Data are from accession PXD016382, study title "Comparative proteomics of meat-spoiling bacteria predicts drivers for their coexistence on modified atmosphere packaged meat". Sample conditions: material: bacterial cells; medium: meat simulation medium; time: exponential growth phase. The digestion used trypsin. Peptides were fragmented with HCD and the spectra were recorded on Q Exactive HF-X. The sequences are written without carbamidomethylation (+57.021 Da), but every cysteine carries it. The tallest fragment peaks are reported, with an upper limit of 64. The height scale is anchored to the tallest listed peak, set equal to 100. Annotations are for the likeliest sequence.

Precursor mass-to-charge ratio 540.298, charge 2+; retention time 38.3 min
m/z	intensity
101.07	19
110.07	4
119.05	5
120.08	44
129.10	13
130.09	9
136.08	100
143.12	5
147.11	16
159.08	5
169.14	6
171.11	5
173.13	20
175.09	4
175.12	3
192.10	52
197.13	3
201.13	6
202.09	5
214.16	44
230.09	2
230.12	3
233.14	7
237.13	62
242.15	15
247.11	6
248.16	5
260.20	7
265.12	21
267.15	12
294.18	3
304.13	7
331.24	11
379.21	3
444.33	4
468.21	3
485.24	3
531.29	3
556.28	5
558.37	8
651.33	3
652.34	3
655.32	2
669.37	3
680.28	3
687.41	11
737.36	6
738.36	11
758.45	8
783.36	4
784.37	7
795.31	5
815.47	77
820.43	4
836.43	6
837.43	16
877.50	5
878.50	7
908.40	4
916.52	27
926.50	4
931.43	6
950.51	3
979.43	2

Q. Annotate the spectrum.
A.
m/z 147.11: y1
m/z 260.20: y2
m/z 331.24: y3
m/z 444.33: y4
m/z 558.37: y5
m/z 687.41: y6
m/z 758.45: y7
m/z 815.47: y8
m/z 916.52: y9
m/z 265.12: b2
m/z 129.10: y1-H2O
m/z 130.09: y1-NH3
m/z 247.11: b2-H2O
m/z 304.13: b3-H2O
m/z 237.13: a2
m/z 531.29: prec-H2O(2+)
m/z 159.08: TG internal
m/z 230.12: TGA internal
m/z 136.08: immonium Y

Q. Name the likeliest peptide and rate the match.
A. YTGAENLALK 99%